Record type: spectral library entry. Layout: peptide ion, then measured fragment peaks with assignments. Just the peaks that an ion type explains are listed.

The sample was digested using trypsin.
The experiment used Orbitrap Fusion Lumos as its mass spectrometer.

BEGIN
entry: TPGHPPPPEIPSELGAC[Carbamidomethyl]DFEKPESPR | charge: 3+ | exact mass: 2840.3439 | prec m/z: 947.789
#ProductMz, INTENSITY, Ion
110.071, 127, immonium H
167.092, 47, int. GH-CO
175.119, 53, y1
185.092, 56, int. PS
195.086, 50, int. GH
195.112, 101, int. PP
227.103, 70, int. PE
272.171, 80, y2
292.139, 99, int. PGH
296.124, 127, int. PSE-H2O
314.133, 120, int. PSE
324.157, 91, int. PPE
359.202, 159, y3
365.192, 241, a4
375.174, 108, b4-H2O
393.187, 367, b4
421.207, 92, int. PPPE
427.216, 60, int. EIPS
437.239, 184, int. PPEI
472.232, 57, b5-H2O
490.239, 74, b5
518.261, 187, int. PPPPE
534.290, 125, int. PPPEI
568.275, 46, y5-NH3
585.298, 726, y5
631.344, 296, int. PPPPEI
668.302, 49, y11++
713.393, 309, y6
753.357, 59, y13++
842.438, 147, y7
909.916, 219, y16++
910.446, 75, b9
989.505, 433, y8
1023.523, 465, b10
1104.532, 169, y9
1128.039, 370, y20++
1176.572, 150, y21++
1264.558, 219, y10
1335.599, 75, y11
1336.613, 97, y11 iso1
1392.619, 520, y12
1505.699, 125, y13
1818.821, 141, y16
1931.906, 63, y17
2237.043, 68, y20-H2O
2255.061, 219, y20
2449.167, 999, y22
END
Estimated probability: 99%

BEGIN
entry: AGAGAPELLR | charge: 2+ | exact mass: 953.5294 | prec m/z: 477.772
#ProductMz, INTENSITY, Ion
101.071, 33, a2
129.066, 116, b2
175.119, 54, y1
186.087, 49, int. GAG
200.103, 50, b3
226.118, 56, int. GAP
227.102, 31, int. PE
229.129, 67, a4
257.124, 113, b4
288.203, 12, y2
300.166, 91, a5
310.150, 11, b5-H2O
328.161, 40, b5
340.186, 32, int. PEL
401.286, 64, y3
530.329, 41, y4
610.355, 37, y5-NH3
627.381, 999, y5
698.418, 90, y6
755.440, 298, y7
826.477, 67, y8
865.488, 14, y9-H2O
883.497, 52, y9
END
Estimated probability: 99%

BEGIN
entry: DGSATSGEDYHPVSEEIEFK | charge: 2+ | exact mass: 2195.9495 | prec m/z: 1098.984
#ProductMz, INTENSITY, Ion
110.071, 104, immonium H
120.080, 115, immonium F
129.102, 197, y1-H2O
130.086, 122, y1-NH3
147.113, 248, y1
169.133, 49, int. PV-CO
173.056, 62, b2
197.128, 57, int. PV
232.091, 49, a3
242.076, 257, b3-H2O
260.087, 228, b3
276.169, 74, y2-H2O
294.180, 557, y2
301.129, 57, int. YH
302.096, 47, int. GED
313.113, 207, b4-H2O
331.124, 66, b4
346.125, 91, int. SEE
405.212, 250, y3-H2O
413.204, 58, int. PVSE
414.159, 113, b5-H2O
423.223, 145, y3
432.171, 82, b5
501.191, 71, b6-H2O
536.305, 188, y4
542.244, 270, int. PVSEE
655.327, 133, int. PVSEEI
665.354, 63, y5
687.253, 47, b8-H2O
705.271, 63, b8
820.300, 51, b9
881.424, 232, y7
965.338, 51, b10-H2O
1059.533, 57, y9-H2O
1077.544, 999, y9
1092.427, 102, a11
1102.413, 131, b11-H2O
1120.412, 353, b11
1196.596, 101, y10-H2O
1214.601, 171, y10
1316.546, 60, b13
1377.676, 55, y11
1378.668, 57, y11 iso1
1765.799, 89, y15
2196.950, 178, precursor
END
Estimated probability: 99%

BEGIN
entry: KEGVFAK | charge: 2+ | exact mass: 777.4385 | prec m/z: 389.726
#ProductMz, INTENSITY, Ion
101.107, 44, a1
120.080, 409, immonium F
129.102, 999, y1-H2O
130.086, 467, y1-NH3
147.113, 464, y1
187.070, 95, int. EG
200.139, 95, y2-H2O
201.123, 49, y2-NH3
218.150, 380, y2
219.112, 59, int. FA
240.134, 129, b2-H2O
241.118, 103, b2-NH3
258.144, 165, b2
268.128, 68, int. EGV-H2O
286.138, 200, int. EGV
298.139, 56, b3-NH3
304.166, 172, int. GVF
365.218, 336, y3
375.201, 35, int. GVFA
386.241, 41, a4
397.206, 125, b4-NH3
414.232, 68, b4
433.207, 35, int. EGVF
521.307, 328, y5
544.281, 53, b5-NH3
561.307, 49, b5
604.345, 42, a6
632.333, 140, b6
650.352, 499, y6
END
Estimated probability: 99%